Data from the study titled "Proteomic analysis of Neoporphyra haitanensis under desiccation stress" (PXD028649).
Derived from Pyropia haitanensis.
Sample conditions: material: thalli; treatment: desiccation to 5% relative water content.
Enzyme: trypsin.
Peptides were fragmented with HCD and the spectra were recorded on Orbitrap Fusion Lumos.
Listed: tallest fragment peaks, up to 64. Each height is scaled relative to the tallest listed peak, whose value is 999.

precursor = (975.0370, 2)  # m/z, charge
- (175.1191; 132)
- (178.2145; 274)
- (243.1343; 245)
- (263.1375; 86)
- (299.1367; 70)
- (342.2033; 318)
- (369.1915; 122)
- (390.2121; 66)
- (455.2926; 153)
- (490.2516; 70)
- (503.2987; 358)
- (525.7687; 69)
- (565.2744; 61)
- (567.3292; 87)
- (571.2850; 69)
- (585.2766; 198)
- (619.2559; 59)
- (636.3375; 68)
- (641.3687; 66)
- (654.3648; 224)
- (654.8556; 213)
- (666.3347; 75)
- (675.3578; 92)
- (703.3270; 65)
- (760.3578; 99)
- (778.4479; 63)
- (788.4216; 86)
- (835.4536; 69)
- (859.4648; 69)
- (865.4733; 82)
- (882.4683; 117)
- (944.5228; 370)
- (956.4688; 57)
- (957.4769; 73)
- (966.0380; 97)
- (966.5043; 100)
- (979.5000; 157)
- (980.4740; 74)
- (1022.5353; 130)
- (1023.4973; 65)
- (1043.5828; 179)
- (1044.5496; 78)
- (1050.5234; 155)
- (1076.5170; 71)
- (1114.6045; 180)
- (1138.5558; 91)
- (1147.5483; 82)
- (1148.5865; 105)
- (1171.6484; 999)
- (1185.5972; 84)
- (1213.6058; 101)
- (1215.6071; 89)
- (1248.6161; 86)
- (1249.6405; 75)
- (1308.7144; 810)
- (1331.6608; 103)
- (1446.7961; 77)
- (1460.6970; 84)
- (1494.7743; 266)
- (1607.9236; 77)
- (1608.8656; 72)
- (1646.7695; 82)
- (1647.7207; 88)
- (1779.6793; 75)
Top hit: ELVLWHGAVGVLGDIGASR, 0.99
Modified residues: none
Formula: C88H141N25O25
Intensity explained: 54%
Backbone bonds with an ion: 12 of 18
Residues the ladder does not order: E1-L2, G10-V11, L12-D14, G16-S18
Ion assignments: 175.1191 [y1] | 243.1343 [b2] | 342.2033 [b3] | 390.2121 [y4] | 455.2926 [b4] | 503.2987 [y5] | 641.3687 [b5] | 654.8556 [y14(2+)] | 788.4216 [y8] | 835.4536 [b7] | 944.5228 [y10] | 966.0380 [prec-H2O(2+)] | 966.5043 [prec-NH3(2+)] | 1043.5828 [y11] | 1044.5496 [b10-H2O] | 1114.6045 [y12] | 1171.6484 [y13] | 1308.7144 [y14] | 1446.7961 [b14] | 1494.7743 [y15]